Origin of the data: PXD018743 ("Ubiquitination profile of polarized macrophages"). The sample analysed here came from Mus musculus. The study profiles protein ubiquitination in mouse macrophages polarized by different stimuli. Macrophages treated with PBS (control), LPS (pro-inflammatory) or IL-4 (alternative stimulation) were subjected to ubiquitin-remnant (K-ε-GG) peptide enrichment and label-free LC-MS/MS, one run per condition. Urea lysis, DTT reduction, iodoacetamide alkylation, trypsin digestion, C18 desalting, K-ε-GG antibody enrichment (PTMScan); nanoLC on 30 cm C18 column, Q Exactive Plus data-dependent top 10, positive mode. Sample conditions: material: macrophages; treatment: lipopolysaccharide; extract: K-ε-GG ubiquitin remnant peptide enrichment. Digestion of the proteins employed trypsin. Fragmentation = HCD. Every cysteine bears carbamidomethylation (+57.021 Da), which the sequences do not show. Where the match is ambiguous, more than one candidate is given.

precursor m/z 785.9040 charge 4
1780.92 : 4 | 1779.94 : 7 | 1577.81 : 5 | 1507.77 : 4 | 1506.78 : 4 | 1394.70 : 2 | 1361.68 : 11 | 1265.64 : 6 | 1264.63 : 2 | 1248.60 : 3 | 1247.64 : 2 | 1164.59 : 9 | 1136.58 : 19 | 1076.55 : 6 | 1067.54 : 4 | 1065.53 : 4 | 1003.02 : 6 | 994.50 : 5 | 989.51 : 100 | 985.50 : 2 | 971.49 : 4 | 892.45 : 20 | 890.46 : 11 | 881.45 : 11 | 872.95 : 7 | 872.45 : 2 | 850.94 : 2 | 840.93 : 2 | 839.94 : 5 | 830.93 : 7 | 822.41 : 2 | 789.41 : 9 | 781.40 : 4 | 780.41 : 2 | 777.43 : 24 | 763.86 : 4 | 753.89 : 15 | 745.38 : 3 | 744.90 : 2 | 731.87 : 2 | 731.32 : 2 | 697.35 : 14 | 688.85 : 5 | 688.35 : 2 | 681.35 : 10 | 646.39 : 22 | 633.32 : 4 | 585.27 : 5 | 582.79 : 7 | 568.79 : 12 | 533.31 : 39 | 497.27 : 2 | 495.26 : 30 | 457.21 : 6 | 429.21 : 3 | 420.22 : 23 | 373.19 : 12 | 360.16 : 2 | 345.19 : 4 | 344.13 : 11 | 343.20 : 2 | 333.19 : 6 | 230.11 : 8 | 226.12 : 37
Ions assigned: y9 (989.51), y5 (533.31), PQ internal (226.12), y9^2+ (495.26), y7 (777.43), y4 (420.22), y6 (646.39), y8 (892.45), y10 (1136.58), b13^2+ (753.89), b12^2+ (697.35), y10^2+ (568.79), PQF internal (373.19), y12 (1361.68), b16-18^2+ (881.45), PDM internal (344.13), b16^2+ (890.46), y12^2+ (681.35), b14^2+ (789.41), b10 (1164.59), TQ internal (230.11), b16 (1779.94), b15-18^2+ (830.93), b10^2+ (582.79), y3 (333.19), b19^2+ (1076.55), PDMI internal (457.21), b18^2+ (1003.02), b11 (1265.64), b18-17^2+ (994.50), b15^2+ (839.94), PQFPD internal (585.27), b14 (1577.81), b12-17^2+ (688.85), b9 (1065.53), b13 iso1 (1507.77), b19-18^2+ (1067.54), y9-18 (971.49), b11^2+ (633.32), precursor-18^4+ (781.40), b13 (1506.78), b11-17 (1248.60), b13-17^2+ (745.38), b7 (822.41), y11 (1264.63), b12-18^2+ (688.35), b13-18^2+ (744.90), b14-18^2+ (780.41), TQI internal (343.20), b11-18 (1247.64), FPD internal (360.16), y13^2+ (731.87), b4-17 (497.27)
Ranked matches: {"GTLK(+114.04)GHNGWVTQIATTPQFPDMILSASR": "confident, 99%"}
Chemical formula: C138H218N40O42S; Theoretical neutral mass: 3139.5873 Da; Intensity explained: 95%; Cleavages seen: 18 of 27; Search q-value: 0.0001; Source protein: Small ribosomal subunit protein RACK1 (Rack1, P68040); Residues: 9-36; Protein's organism: Mus musculus